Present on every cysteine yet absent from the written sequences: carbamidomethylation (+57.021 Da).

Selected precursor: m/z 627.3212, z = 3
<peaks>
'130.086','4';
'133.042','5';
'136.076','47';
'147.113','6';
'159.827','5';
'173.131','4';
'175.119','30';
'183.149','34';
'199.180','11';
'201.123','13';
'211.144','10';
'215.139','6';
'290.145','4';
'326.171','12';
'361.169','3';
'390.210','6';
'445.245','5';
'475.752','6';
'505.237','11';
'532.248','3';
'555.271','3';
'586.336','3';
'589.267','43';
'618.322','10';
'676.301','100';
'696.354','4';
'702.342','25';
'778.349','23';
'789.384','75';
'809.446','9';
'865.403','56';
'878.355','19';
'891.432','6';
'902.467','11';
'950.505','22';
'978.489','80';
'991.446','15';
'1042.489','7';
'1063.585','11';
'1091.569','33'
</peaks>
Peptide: DTSRLEYLILSGNQDR (0.99)
Molecular formula: C79H130N24O29; Mass error: -0.9 ppm; Intensity explained: 67%; Species: Homo sapiens
What each peak is: 136.076 = immonium Y, 175.119 = y1, 201.123 = internal LS, 290.145 = y2, 532.248 = y4, 589.267 = y5, 676.301 = y6, 702.342 = b6, 789.384 = y7, 865.403 = b7, 902.467 = y8, 978.489 = b8, 1091.569 = b9

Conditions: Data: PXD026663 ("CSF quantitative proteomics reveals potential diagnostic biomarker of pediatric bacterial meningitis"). Sample: Homo sapiens. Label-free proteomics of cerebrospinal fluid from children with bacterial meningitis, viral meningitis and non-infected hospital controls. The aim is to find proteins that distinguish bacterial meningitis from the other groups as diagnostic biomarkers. Recorded for this sample: material: cerebrospinal fluid. The protease used was trypsin. The instrument in this experiment was Q Exactive. Fragment peaks have been charge-reduced to 1+ wherever their charge could be determined.